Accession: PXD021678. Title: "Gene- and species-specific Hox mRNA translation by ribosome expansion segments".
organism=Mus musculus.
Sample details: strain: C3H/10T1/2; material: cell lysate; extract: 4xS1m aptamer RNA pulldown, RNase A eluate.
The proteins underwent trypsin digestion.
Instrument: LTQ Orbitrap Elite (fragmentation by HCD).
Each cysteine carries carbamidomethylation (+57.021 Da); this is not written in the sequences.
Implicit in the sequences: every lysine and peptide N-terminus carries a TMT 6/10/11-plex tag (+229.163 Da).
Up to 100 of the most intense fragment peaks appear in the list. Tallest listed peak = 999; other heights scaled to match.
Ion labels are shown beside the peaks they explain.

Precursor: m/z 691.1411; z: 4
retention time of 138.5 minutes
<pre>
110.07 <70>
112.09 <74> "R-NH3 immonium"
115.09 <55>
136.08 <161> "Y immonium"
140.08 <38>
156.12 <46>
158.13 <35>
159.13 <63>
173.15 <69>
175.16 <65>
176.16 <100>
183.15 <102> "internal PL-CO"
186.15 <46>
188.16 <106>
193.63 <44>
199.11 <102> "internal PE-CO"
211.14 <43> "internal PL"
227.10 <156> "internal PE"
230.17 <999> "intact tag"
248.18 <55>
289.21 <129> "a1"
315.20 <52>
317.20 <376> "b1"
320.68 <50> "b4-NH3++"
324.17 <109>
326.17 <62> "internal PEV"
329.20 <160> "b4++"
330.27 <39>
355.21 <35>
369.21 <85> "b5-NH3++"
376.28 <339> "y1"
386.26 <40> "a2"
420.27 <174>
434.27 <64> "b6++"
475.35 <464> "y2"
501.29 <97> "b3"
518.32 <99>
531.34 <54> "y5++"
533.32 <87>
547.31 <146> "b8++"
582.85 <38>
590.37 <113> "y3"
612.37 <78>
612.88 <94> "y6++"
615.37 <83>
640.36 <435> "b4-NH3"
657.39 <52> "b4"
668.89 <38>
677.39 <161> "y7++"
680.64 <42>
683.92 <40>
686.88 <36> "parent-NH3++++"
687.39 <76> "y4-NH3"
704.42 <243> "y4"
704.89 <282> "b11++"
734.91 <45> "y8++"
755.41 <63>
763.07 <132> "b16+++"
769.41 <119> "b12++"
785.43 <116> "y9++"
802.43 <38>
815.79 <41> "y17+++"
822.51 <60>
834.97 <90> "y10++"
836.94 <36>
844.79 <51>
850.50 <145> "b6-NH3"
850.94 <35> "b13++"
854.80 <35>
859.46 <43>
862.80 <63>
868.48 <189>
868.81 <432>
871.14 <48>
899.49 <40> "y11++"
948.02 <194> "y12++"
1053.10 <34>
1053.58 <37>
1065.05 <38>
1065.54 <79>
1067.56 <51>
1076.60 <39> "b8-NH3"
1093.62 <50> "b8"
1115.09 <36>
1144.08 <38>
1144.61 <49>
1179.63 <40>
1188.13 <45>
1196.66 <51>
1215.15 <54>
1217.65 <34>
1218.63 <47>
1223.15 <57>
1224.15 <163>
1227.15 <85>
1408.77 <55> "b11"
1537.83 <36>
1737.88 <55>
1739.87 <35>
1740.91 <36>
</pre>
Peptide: SPSRPLPEVTDEYKNDVK (confidence 0.99)
Modifications: only the fixed ones
Monoisotopic mass: 2760.5266 Da
Mass error: +3.1 ppm
Intensity explained: 62%
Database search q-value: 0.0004
From protein: Lupus La protein homolog (Ssb, P32067)
Protein positions: 92-109
Species: Mus musculus
Order taken from the database: P2-S3, P5-L6